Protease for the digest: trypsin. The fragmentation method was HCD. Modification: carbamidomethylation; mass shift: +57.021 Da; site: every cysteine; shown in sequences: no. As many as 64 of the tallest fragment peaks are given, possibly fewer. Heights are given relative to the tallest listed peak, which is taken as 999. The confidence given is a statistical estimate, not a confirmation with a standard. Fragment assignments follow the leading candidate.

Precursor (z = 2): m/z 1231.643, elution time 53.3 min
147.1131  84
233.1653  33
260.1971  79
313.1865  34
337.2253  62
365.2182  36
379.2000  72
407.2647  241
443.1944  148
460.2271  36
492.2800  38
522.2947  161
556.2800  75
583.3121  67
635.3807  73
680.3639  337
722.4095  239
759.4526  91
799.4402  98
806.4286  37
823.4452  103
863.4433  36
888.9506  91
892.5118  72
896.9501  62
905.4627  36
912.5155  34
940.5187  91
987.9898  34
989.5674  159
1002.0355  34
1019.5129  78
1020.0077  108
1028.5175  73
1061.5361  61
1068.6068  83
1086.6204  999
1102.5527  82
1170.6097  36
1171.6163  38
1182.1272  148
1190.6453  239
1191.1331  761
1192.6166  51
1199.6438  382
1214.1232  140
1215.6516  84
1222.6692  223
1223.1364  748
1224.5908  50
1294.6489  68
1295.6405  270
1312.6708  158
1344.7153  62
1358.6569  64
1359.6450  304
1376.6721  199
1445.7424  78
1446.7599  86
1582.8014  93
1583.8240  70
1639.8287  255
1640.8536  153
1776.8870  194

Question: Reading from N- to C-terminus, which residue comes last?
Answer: Lysine, i.e. K.

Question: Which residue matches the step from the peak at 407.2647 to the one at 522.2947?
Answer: A difference of 115.0300 is observed; it matches aspartate (D), residue mass 115.0269.

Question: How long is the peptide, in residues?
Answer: 22 residues in total.

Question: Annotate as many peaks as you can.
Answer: 147.1131 is y(1), 260.1971 is y(2), 407.2647 is y(3), 522.2947 is y(4), 635.3807 is y(5), 722.4095 is y(6), 892.5118 is y(8), 989.5674 is y(9), 1086.6204 is y(10), 1215.6516 is y(11), 1344.7153 is y(12), 1445.7424 is y(13), 1582.8014 is y(14), 1639.8287 is y(15), 1776.8870 is y(16), 888.9506 is y(16)(2+), 1002.0355 is y(18)(2+), 313.1865 is b(3), 460.2271 is b(4), 823.4452 is b(7), 1376.6721 is b(12), 1028.5175 is b(19)(2+), 1068.6068 is y(10)-18, 443.1944 is b(4)-17, 556.2800 is b(5)-17, 759.4526 is b(7)-64, 806.4286 is b(7)-17, 863.4433 is b(8)-17, 1312.6708 is b(12)-64, 1358.6569 is b(12)-18, 1359.6450 is b(12)-17, 905.4627 is b(17)-18(2+), 1019.5129 is b(19)-18(2+), 1020.0077 is b(19)-17(2+), 1199.6438 is p-64(2+), 1223.1364 is p-17(2+), 365.2182 is int PPGL, 583.3121 is int PGLSLD

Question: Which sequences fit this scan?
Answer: QALM(+15.99)LLHGHTEEPPGLSLDFLK - secure

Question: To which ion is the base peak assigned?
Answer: The peak at m/z 1086.6204 comes from y(10), that is, the last 10 residues (PPGLSLDFLK), charge 1+.

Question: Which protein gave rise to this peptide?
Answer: 5-hydroxytryptamine receptor 2C (HTR2C, P28335), residues 244 to 265.

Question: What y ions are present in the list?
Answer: y1, y2, y3, y4, y5, y6, y8, y9, y10, y11, y12, y13, y14, y15, y16 and y18.

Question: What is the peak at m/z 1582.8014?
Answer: m/z 1582.8014 is labelled y(14), which refers to the last 14 residues (HTEEPPGLSLDFLK), charge 1+.